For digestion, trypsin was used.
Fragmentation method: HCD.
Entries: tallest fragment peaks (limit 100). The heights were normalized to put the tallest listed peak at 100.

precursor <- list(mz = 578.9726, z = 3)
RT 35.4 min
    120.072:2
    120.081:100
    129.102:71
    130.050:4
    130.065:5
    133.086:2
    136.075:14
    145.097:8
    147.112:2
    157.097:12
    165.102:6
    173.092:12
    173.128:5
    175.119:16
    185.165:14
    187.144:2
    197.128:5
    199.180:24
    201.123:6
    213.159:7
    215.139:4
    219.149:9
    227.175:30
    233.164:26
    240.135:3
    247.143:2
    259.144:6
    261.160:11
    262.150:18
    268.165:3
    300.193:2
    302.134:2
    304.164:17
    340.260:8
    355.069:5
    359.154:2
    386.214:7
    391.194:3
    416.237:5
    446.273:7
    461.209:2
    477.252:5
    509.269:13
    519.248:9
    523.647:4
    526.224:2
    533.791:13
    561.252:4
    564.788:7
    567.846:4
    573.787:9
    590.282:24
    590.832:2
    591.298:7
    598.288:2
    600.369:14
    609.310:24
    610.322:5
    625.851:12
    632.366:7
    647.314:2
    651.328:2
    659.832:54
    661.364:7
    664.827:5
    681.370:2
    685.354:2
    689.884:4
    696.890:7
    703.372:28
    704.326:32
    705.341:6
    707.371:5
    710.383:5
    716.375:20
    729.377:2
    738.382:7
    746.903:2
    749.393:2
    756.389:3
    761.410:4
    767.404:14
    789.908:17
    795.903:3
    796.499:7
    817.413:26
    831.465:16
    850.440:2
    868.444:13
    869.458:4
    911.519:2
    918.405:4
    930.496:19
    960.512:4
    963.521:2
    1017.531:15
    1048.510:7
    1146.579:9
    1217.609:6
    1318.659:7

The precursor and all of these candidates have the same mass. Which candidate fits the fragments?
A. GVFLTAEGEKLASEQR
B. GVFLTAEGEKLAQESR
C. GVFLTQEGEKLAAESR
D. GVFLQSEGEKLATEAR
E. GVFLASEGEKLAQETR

Pick B, GVFLTAEGEKLAQESR.

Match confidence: 0.99
Annotated peaks: 175.12: y1, 262.15: y2, 391.19: y3, 519.25: y4, 590.28: y5, 703.37: y6, 831.47: y7, 416.24: y7(2+), 960.51: y8, 1017.53: y9, 509.27: y9(2+), 1146.58: y10, 573.79: y10(2+), 1217.61: y11, 609.31: y11(2+), 1318.66: y12, 659.83: y12(2+), 716.38: y13(2+), 789.91: y14(2+), 157.10: b2, 304.16: b3, 685.35: y6-H2O, 564.79: y10-H2O(2+), 707.37: y13-H2O(2+), 129.10: a2, 145.10: int. TA-CO, 173.09: int. TA, 187.14: int. LT-CO, 197.13: int. LT-H2O, 215.14: int. LT, 219.15: int. VF-CO, 233.16: int. FL-CO, 247.14: int. VF, 261.16: int. FL, 302.13: int. TAE, 359.15: int. TAEG, 120.08: Imm-F